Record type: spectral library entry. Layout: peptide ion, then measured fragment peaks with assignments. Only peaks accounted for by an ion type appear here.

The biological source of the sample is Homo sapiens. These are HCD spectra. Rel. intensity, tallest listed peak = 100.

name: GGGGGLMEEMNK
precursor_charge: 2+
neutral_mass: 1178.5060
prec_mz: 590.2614
Mz: [115.0509, 129.1028, 130.0869, 147.1133, 172.0723, 201.0988, 229.0937, 244.1299, 259.0931, 261.0916, 261.1564, 268.1048, 286.1154, 371.2061, 381.1898, 390.1344, 392.1975, 399.1999, 503.2289, 512.2296, 521.2412, 632.2733, 650.2836, 781.3243, 894.4062, 951.4293, 1008.4492]
i: [16, 34, 9, 14, 20, 12, 13, 17, 10, 22, 48, 10, 27, 39, 35, 31, 33, 8, 22, 10, 35, 17, 51, 100, 16, 16, 8]
assignment: ["b(2)", "y(1)-H2O", "y(1)-NH3", "y(1)", "b(3)", "a(4)", "b(4)", "y(2)-NH3", "int(EE)", "int(ME)", "y(2)", "b(5)-H2O", "b(5)", "a(6)", "b(6)-H2O", "int(MEE)", "y(3)", "b(6)", "y(4)-H2O", "b(7)-H2O", "y(4)", "y(5)-H2O", "y(5)", "y(6)", "y(7)", "y(8)", "y(9)"]
Confidence: 99%

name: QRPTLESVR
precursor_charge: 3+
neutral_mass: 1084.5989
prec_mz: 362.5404
Mz: [158.0927, 175.1193, 268.1407, 274.1875, 285.1661, 356.5372, 455.2760, 465.2575, 466.2420, 472.2506, 479.2785, 483.2680, 490.2630, 568.3613, 579.3257, 596.3524, 603.3484, 801.4517]
i: [9, 56, 30, 10, 11, 20, 8, 25, 33, 32, 8, 58, 100, 12, 14, 19, 16, 8]
assignment: ["y(1)-NH3", "y(1)", "b(2)-NH3", "y(2)", "b(2)", "precursor-H2O+++", "a(4)", "b(4)-H2O", "b(4)-NH3", "y(4)-H2O", "y(8)++", "b(4)", "y(4)", "a(5)", "b(5)-NH3", "b(5)", "y(5)", "y(7)"]
Confidence: 99%

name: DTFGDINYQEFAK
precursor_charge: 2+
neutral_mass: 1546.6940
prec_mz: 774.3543
Mz: [120.0810, 129.1023, 130.0863, 136.0758, 147.1128, 189.0869, 199.0715, 201.1232, 205.0970, 217.0817, 218.1499, 258.1085, 320.1239, 346.1400, 365.2179, 406.1718, 421.1717, 476.2505, 494.2608, 518.1870, 535.2158, 536.1992, 605.2926, 622.3202, 785.3815, 899.4260, 1012.5103, 1127.5387, 1167.5322, 1184.5579, 1331.6189]
i: [100, 7, 6, 6, 12, 26, 12, 6, 8, 24, 13, 5, 42, 23, 21, 5, 12, 5, 18, 10, 5, 12, 9, 17, 29, 67, 29, 21, 5, 64, 14]
assignment: ["imm(F)", "y(1)-H2O", "y(1)-NH3", "imm(Y)", "y(1)", "a(2)", "b(2)-H2O", "y(2)-NH3", "int(FG)", "b(2)", "y(2)", "int(QE)", "int(FGD)", "b(3)-H2O", "y(3)", "int(NYQ)", "b(4)", "y(4)-H2O", "y(4)", "b(5)-H2O", "int(NYQE)", "b(5)", "y(5)-NH3", "y(5)", "y(6)", "y(7)", "y(8)", "y(9)", "y(10)-NH3", "y(10)", "y(11)"]
Confidence: 99%

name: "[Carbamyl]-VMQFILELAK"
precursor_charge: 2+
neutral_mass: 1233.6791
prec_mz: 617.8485
Mz: [101.0712, 104.0531, 115.0869, 120.0810, 129.1025, 130.0866, 143.0818, 147.1130, 199.1814, 200.1396, 215.1397, 218.1502, 227.1760, 233.1651, 243.1344, 248.1400, 260.1066, 261.1603, 274.1221, 276.1338, 331.2349, 356.2190, 407.1747, 442.2670, 460.2772, 503.2871, 573.3613, 686.4465, 833.5141]
i: [26, 59, 100, 22, 26, 19, 42, 31, 8, 7, 6, 31, 10, 17, 34, 7, 41, 23, 14, 8, 27, 27, 22, 10, 17, 10, 24, 20, 16]
assignment: ["imm(Q)", "imm(M)", "a(1)", "imm(F)", "y(1)-H2O", "y(1)-NH3", "b(1)", "y(1)", "int(IL-CO)", "y(2)-H2O", "int(LE-CO)", "y(2)", "int(IL)", "int(FI-CO)", "int(LE)", "int(QF-CO)", "int(MQ)", "int(FI)", "b(2)", "int(QF)", "y(3)", "int(ILE)", "int(MQF)", "y(4)-H2O", "y(4)", "int(FILE)", "y(5)", "y(6)", "y(7)"]
Confidence: 99%

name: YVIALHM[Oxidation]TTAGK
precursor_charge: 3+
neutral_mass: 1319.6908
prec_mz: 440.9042
Mz: [110.0714, 129.1028, 130.0864, 136.0761, 147.1129, 157.1339, 185.1293, 204.1350, 235.1447, 263.1393, 349.1852, 376.2219, 381.1846, 405.7268, 435.2734, 437.7269, 473.2463, 477.2653, 497.7892, 520.7803, 529.7882, 547.3232, 547.8242, 560.3057, 579.3216, 624.3033, 697.3645, 761.3617, 874.4412, 945.4880]
i: [3, 4, 2, 54, 3, 3, 6, 4, 68, 19, 4, 2, 11, 3, 3, 14, 20, 3, 22, 4, 100, 3, 3, 3, 18, 7, 3, 8, 3, 3]
assignment: ["imm(H)", "y(1)-H2O", "y(1)-NH3", "imm(Y)", "y(1)", "int(IA-CO)", "int(IA)", "y(2)", "a(2)", "b(2)", "y(7)-CH4SO++", "b(3)", "y(7)++", "y(8)-CH4SO++", "int(IALH)", "y(8)++", "b(8)++", "y(5)", "y(10)-CH4SO++", "y(10)-H2O++", "y(10)++", "y(11)-CH4SO++", "y(11)-CH4SO++ M+1", "y(6)-CH4SO", "y(11)++", "y(6)", "y(7)-CH4SO", "y(7)", "y(8)", "b(8)"]
Confidence: 99%